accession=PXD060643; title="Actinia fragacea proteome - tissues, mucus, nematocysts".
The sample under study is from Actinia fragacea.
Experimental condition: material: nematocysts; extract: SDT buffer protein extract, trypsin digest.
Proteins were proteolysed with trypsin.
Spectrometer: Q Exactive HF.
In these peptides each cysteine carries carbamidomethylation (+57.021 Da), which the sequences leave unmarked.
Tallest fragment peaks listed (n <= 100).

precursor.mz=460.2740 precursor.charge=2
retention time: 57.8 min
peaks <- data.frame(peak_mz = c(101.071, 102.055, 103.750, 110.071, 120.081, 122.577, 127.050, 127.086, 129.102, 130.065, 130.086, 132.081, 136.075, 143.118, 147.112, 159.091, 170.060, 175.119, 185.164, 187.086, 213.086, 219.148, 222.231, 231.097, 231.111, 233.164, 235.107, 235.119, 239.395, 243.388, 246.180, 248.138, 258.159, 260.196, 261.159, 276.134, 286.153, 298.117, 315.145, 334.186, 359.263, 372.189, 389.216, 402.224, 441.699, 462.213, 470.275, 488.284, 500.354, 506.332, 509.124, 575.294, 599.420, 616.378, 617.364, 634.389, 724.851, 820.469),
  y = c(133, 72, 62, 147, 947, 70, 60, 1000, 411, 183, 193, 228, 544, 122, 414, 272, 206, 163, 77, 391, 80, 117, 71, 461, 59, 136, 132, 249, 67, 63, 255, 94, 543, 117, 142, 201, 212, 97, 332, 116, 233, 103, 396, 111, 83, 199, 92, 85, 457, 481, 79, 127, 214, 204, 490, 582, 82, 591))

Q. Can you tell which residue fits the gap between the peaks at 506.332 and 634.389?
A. The separation is 128.057, consistent with glutamine (Q) at residue mass 128.059.

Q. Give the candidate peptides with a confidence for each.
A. {"VWQFLVK": 0.99}

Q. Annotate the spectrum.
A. 120.081: F immonium, 820.469: y6, 634.389: y5, 258.159: a2, 617.364: y5-NH3, 506.332: y4, 147.112: y1, 129.102: y1-H2O, 389.216: internal-QFL, 159.091: W immonium, 246.180: y2, 359.263: y3, 286.153: b2, 462.213: internal-WQF, 130.086: y1-NH3, 101.071: Q immonium, 575.294: internal-WQFL, 402.224: y6-NH3²⁺, 488.284: internal-QFLV